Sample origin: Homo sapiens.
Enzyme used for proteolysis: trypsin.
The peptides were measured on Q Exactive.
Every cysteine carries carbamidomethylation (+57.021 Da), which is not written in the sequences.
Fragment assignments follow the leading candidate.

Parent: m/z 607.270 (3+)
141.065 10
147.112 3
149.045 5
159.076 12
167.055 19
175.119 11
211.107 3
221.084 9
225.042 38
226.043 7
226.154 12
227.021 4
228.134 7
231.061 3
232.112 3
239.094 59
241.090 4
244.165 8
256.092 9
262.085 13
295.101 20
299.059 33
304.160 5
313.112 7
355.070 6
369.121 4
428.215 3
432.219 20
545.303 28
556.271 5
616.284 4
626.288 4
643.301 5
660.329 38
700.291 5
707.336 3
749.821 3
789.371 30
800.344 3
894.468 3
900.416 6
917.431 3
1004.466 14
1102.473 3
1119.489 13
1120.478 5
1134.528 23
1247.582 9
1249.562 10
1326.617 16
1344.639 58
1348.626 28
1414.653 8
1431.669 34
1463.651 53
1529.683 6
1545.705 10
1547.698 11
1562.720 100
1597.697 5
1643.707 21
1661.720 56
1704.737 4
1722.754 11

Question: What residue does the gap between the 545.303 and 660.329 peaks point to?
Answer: Measured gap 115.026 versus residue mass 115.027: a match to aspartate (D).

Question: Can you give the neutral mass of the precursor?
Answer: 1818.788 Da [(m/z − 1.00728) × 3].

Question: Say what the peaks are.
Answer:
y1: 175.119
y2: 304.160
y3: 432.219
y4: 545.303
y5: 660.329
y6: 789.371
y7: 917.431
y8: 1004.466
y9: 1119.489
y10: 1247.582
y11: 1344.639
y12: 1431.669
y14: 1661.720
b2: 159.076
y5-NH3: 643.301
y11-H2O: 1326.617
y12-NH3: 1414.653
y12-H2O^2+: 707.336
y14-H2O: 1643.707
b2-H2O: 141.065
b3-H2O: 256.092
b14-H2O^2+: 749.821
internal PK: 226.154
internal DD: 231.061
internal DSPK: 428.215
internal PKDSQ: 556.271

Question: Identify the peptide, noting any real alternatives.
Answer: GTDDSPKDSQEDLQER (prob. 0.99)

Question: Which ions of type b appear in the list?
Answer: b2.

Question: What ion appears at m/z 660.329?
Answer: m/z 660.329 represents y5, namely the last 5 residues (DLQER), charge 1+.

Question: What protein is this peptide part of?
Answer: Transcription elongation factor A protein-like 3 (TCEAL3, Q969E4), residues 117 to 132 (shared; other genes: 2).

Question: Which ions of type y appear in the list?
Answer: y1, y2, y3, y4, y5, y6, y7, y8, y9, y10, y11, y12 and y14.